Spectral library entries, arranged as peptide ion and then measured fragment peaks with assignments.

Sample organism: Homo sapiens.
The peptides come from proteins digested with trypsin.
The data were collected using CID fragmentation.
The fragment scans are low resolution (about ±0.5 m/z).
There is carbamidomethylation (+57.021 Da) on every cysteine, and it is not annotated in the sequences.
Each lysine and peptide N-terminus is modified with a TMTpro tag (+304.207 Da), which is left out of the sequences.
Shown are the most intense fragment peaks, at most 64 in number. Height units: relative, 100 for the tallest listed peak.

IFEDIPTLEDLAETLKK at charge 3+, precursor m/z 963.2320
418.2 21 b(1)
451.3 34 y(1)
556.2 18
694.4 12 b(3)
705.9 24 y(7)++
706.4 13
758.4 22
759.4 16
763.3 12 y(8)++
809.4 75 b(4)
810.4 33 b(4) 13C
883.6 33 y(2)
884.5 16
909.0 17
918.9 22
922.5 100 b(5)
923.5 66 b(5) 13C
924.3 20
928.4 12
936.5 13
942.8 16
944.0 12
945.6 32
946.3 14
946.9 19 b(14)++
951.5 13
952.9 34
983.5 16
984.0 31 y(12)++
984.5 16
996.6 16 y(3)
1018.6 17
1040.0 19
1040.6 41 y(13)++
1041.3 19
1049.9 12
1063.4 13
1097.6 24 y(14)++ or y(4)
1098.0 16
1098.7 20
1112.6 14
1116.4 26
1210.6 12
1219.1 16
1219.6 44 b(16)++
1220.2 18
1226.7 16 y(5)
1227.7 15 y(5) 13C
1236.2 46 y(16)++
1236.7 13
1255.3 14
1297.8 19 y(6)
1330.2 18
1364.2 21
1364.7 36
1365.2 32
1365.7 27
1366.2 25
1366.7 55
1367.2 65
1367.8 52
1368.3 15
1477.8 15 b(10)
1478.7 15 b(10) 13C
Confidence: 99%

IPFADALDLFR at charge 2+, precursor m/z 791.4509
304.2 2
305.2 7 y(2)-NH3
390.3 15 a(1)
391.3 4
417.4 1
418.3 42 b(1)
419.3 13 b(1) 13C
435.3 10 y(3)
436.2 6
451.3 3
550.3 1 y(4)
571.3 3
614.4 2
637.3 1
646.3 1
647.4 1
662.4 2 b(3)
663.3 2
730.3 1
731.4 2
734.4 18 y(6)
735.4 20
736.5 4
747.5 2
748.3 1
756.0 1
759.5 2
770.8 1
771.5 2
774.3 6
775.3 2
778.4 1
780.4 1
782.8 3
837.4 1
848.5 9 b(5)
849.4 11 y(7)
850.4 3 y(7) 13C
881.0 1
894.0 3
919.4 1
920.3 5
920.9 1
921.5 3
1033.6 1
1147.6 7
1148.6 13
1149.5 2
1164.6 23 y(10)
1165.6 100
1166.6 22
1167.5 2
1261.7 2
1278.7 2
1353.7 3
1408.8 2
1421.8 2
1422.7 4
1423.7 2
1424.8 2
1425.7 10
1426.8 18
1427.7 12
1428.7 5
Confidence: 99%

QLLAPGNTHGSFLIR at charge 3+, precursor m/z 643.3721
370.0 8
415.2 12 y(7)++
415.7 9
433.3 11 b(1)
451.3 11
452.3 7
546.4 33 b(2)
547.3 10 b(2) 13C
548.4 8 y(4)
550.8 7
564.2 7
586.7 10
590.8 10 y(11)-H2O++
591.3 20
591.8 11
592.2 6
599.7 77
600.3 78 y(11)++
600.8 27
618.1 9
618.8 7 b(9)++
619.3 6
621.8 6
622.5 12
623.0 28
623.7 6
626.2 9
631.6 7
632.0 10
632.4 10
634.3 6
634.9 14
635.4 19 y(5)
635.8 7
636.2 10
637.2 6
637.6 23 prec-H2O+++
638.0 6
659.4 30 b(3)
660.4 8 b(3) 13C
692.4 39 y(6)
693.3 23 y(6) 13C
712.0 10
712.4 11 b(4)-H2O
730.4 100 b(4)
731.4 55 b(4) 13C
732.4 8
820.8 6 b(13)++
829.5 23 y(7)
830.4 12 y(7) 13C
877.9 8
882.4 7
884.5 7 b(6)
885.5 6
886.9 9
887.4 11
888.0 9
902.4 8
907.4 6
930.5 7 y(8)
1099.7 8 b(8)
1198.6 14 y(11)
1199.6 15
1200.6 6
Confidence: 99%